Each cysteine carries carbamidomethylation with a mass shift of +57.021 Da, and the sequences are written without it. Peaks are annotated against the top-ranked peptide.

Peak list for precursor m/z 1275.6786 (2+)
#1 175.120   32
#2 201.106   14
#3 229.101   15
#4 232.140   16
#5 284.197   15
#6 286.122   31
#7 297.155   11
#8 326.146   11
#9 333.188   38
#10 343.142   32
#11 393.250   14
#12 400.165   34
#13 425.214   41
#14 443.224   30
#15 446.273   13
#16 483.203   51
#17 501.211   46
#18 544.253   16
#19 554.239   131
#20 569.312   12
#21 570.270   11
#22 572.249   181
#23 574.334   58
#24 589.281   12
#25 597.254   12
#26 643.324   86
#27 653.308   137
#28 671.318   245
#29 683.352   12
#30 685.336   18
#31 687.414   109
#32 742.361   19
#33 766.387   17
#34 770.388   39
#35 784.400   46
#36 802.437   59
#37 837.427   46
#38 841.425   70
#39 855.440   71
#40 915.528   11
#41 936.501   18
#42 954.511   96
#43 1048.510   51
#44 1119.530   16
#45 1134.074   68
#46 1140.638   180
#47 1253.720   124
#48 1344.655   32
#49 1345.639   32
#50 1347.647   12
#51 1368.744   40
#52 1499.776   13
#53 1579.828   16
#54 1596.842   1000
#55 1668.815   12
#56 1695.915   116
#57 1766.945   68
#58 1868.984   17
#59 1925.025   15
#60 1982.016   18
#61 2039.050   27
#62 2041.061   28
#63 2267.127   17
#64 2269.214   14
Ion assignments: 175.120 [y1], 201.106 [int(PM-CO)], 229.101 [int(PM)], 232.140 [y2], 284.197 [b3], 286.122 [int(PMG)], 333.188 [y3], 343.142 [int(PMGG)], 400.165 [int(PMGGG)], 446.273 [y4], 501.211 [int(PMGGGT)], 569.312 [b6], 574.334 [y6], 683.352 [b8], 687.414 [y7], 766.387 [b9-H2O], 784.400 [b9], 802.437 [y8], 837.427 [b10-H2O], 855.440 [b10], 915.528 [y9], 936.501 [b11-H2O], 954.511 [b11], 1134.074 [y23 2+], 1140.638 [y11], 1253.720 [y12], 1368.744 [y13], 1499.776 [y14], 1579.828 [y15-NH3], 1596.842 [y15], 1695.915 [y16], 1766.945 [y17], 1925.025 [y19], 1982.016 [y20], 2039.050 [y21], 2267.127 [y23]
Likeliest peptide: VAIPMGGGTAVPMDLPQIDLGALTGR - near certain
PTMs: none
Elemental formula: C111H188N30O34S2
Calculated mass: 2549.3346 Da
Error: +3.2 ppm
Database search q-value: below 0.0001
Source protein: Uncharacterized protein (MXAN_2502, Q1D9F2)
Location: 205-230

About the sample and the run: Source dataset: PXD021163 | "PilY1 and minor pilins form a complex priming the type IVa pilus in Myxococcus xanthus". Species of origin: Myxococcus xanthus DK 1622. Conditions of this sample: strain: DK1622 derivative. Proteins were cut into peptides with trypsin. The instrument used was Q Exactive.